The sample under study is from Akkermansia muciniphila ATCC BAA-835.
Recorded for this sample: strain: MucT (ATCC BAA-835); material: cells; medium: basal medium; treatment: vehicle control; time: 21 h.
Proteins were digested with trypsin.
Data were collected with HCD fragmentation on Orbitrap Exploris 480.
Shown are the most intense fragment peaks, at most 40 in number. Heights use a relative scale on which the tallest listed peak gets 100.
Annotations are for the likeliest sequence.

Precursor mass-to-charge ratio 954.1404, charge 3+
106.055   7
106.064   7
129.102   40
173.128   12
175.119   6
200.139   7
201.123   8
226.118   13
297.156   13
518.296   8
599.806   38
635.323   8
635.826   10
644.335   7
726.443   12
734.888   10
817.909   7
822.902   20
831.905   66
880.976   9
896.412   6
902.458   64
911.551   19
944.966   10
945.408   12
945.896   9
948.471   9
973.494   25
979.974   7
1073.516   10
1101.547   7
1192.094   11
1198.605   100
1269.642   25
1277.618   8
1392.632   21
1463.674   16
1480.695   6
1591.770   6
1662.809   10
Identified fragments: 173.128 (a2), 175.119 (y1), 200.139 (internal AK), 201.123 (b2), 226.118 (internal PQ), 297.156 (internal APQ), 518.296 (y4), 599.806 (y11^2), 635.323 (y12^2), 635.826 (y12^2 M+1), 644.335 (b6), 734.888 (y14^2), 822.902 (b15-18^2), 831.905 (b15^2), 902.458 (y8), 973.494 (y9), 979.974 (b18^2), 1073.516 (b9), 1101.547 (y10), 1198.605 (y11), 1269.642 (y12), 1392.632 (b12), 1463.674 (b13), 1591.770 (b14), 1662.809 (b15)
Best match: SLETGRWGWGFDAKAPQAPSAEEITR (99%)
Modifications: none
Molecular formula: C127H190N36O40
Mass error: +1.9 ppm
Bond coverage: 12 of 25
Organism: Akkermansia muciniphila
Residues the ladder does not order: S1-L2, E3-R6, W7-W9, G10-D12, P19-E22, E23-T25